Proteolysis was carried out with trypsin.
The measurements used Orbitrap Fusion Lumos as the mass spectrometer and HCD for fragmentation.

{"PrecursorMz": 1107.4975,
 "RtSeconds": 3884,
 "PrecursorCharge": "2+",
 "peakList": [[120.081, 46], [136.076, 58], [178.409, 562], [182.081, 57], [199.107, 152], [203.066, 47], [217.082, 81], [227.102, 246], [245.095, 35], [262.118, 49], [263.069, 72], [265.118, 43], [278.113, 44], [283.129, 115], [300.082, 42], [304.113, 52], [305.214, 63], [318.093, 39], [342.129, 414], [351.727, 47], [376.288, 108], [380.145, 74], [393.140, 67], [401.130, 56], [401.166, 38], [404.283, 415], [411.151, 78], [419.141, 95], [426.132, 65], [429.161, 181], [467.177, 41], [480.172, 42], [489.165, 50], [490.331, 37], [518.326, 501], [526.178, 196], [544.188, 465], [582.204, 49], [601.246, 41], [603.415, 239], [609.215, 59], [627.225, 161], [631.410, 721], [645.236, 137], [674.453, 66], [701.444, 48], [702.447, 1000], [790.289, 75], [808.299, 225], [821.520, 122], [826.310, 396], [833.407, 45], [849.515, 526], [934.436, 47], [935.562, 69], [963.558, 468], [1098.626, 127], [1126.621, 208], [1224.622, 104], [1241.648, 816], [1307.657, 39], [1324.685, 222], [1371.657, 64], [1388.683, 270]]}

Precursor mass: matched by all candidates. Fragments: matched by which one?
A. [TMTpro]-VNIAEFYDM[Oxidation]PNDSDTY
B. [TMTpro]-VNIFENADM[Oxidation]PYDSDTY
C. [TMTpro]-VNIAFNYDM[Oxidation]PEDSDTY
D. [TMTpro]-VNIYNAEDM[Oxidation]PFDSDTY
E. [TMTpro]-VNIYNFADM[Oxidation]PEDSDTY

Best fit: C

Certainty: confident
Fragment assignments:
b4: 702.447
b8: 1241.648
b3: 631.410
b5: 849.515
b2: 518.326
b6: 963.558
internal PEDSD: 544.188
b1: 404.283
internal PED: 342.129
y7: 826.310
b9: 1388.683
internal PE: 227.102
a3: 603.415
y7-H2O: 808.299
b9-CH4SO: 1324.685
b7: 1126.621
internal PEDS: 429.161
internal PE-CO: 199.107
internal PEDSDT: 645.236
a7: 1098.626
a5: 821.520
y2: 283.129
a1: 376.288
b8-NH3: 1224.622
internal DSDT: 419.141
internal DT: 217.082
y3-H2O: 380.145
internal DM[Oxidation]: 263.069
a6: 935.562
internal NYD: 393.140
a4: 674.453
internal YDM[Oxidation]: 426.132
b9-NH3: 1371.657
whole tag: 305.214
immonium Y: 136.076
y1: 182.081
internal SDT: 304.113
internal DM[Oxidation]PE: 489.165
y5-H2O: 582.204
internal FN: 262.118
internal DS: 203.066
immonium F: 120.081
internal NY: 278.113
y2-H2O: 265.118
internal DSD-H2O: 300.082
y4-H2O: 467.177
internal DSD: 318.093
a2: 490.331
internal M[Oxidation]P: 245.095